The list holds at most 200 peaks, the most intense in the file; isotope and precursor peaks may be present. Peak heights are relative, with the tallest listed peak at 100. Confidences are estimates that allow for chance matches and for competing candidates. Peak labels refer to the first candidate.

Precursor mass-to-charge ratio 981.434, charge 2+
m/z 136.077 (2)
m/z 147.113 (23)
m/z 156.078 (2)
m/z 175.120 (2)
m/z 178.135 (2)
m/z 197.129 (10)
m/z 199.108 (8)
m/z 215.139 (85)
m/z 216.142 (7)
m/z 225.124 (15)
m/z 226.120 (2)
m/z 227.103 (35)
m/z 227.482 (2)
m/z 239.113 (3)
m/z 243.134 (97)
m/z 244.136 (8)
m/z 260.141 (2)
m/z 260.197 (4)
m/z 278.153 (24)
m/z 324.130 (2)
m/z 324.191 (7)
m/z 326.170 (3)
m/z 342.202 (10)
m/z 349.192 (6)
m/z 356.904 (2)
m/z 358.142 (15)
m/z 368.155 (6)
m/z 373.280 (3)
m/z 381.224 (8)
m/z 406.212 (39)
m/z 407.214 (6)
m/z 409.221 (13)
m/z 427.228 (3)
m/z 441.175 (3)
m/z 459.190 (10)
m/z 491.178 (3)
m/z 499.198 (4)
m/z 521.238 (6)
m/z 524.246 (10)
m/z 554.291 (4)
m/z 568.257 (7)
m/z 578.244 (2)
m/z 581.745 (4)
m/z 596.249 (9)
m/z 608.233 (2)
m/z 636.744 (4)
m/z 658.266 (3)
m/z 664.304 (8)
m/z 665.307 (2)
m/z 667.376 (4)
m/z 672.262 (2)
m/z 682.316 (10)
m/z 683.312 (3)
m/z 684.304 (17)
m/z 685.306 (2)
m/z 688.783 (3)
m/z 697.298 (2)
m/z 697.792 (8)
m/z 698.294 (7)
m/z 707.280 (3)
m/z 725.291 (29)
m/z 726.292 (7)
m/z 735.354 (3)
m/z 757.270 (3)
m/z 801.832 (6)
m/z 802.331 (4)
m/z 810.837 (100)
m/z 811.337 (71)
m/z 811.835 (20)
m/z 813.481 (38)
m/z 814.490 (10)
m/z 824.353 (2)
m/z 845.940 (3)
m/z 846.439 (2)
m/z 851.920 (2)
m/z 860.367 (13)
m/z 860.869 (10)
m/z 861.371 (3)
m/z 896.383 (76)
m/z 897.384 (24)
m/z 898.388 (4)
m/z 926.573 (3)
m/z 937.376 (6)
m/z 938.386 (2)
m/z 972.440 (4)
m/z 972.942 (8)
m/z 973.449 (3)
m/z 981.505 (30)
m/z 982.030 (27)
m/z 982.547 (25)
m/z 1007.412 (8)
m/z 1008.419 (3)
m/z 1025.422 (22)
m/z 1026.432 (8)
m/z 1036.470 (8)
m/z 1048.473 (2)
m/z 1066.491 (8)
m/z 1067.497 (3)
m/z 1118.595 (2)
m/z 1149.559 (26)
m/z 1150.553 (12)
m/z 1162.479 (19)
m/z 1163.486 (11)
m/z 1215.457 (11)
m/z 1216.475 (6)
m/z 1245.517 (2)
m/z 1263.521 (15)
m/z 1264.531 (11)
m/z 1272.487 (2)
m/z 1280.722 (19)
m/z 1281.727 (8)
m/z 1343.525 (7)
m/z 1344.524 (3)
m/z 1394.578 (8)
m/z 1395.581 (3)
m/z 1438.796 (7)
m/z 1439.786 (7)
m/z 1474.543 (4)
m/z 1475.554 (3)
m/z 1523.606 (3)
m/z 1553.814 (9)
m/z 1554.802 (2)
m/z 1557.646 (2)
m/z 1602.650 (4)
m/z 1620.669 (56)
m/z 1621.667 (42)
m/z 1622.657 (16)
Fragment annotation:
810.837	y14(2+)
243.134	b2
215.139	a2
896.383	y8
811.337	y14(2+) 13C
1620.669	y14
1621.667	y14 13C
406.212	y4
227.103	internal-PE
725.291	internal-PEMTHE
897.384	y8 13C
278.153	y2
147.113	y1
1025.422	y9
811.835	y14(2+) 13C2
1162.479	y10
684.304	y6
1622.657	y14 13C2
358.142	internal-PEM
225.124	b2-18
1263.521	y11
860.367	y15(2+)
1264.531	y11 13C
1163.486	y10 13C
459.190	internal-PEMT
197.129	internal-VP
342.202	b3
860.869	y15(2+) 13C
596.249	internal-PEMTH
244.136	b2 13C
1007.412	y9-18
697.792	y12(2+)
972.942	parent-18(2+) 13C
1026.432	y9 13C
199.108	internal-PE-28
1394.578	y12
1066.491	b9
216.142	a2 13C
698.294	y12(2+) 13C
726.292	internal-PEMTHE 13C
324.191	b3-18
801.832	y14-18(2+)
521.238	y5
349.192	y3
368.155	internal-THE
407.214	y4 13C
898.388	y8 13C2
802.331	y14-18(2+) 13C
499.198	internal-EMTH
1602.650	y14-18
972.440	parent-18(2+)
581.745	y10(2+)
973.449	parent-18(2+) 13C2
1395.581	y12 13C
861.371	y15(2+) 13C2
239.113	internal-TH
1008.419	y9-18 13C
1523.606	y13
491.178	internal-PDYD
326.170	internal-VPE
1067.497	b9 13C
688.783	y12-18(2+)
685.306	y6 13C
1245.517	y11-18
1048.473	b9-18
136.077	Imm-Y
260.141	y2-18
Proposed peptide: EIVPEMTHEPDYDGAMK, probability 99%
Mods: none | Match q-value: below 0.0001 | Source protein: Thiol peroxidase (tpx, Q1CYA4) | Residues: 149-165 | Measured neutral mass: 1960.853 Da | Residues the ladder does not order: E1-I2, P10-D11

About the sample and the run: The biological material was derived from Myxococcus xanthus DK 1622. The sample: strain: DK1622 derivative. Digested with trypsin. The instrument in this experiment was Q Exactive.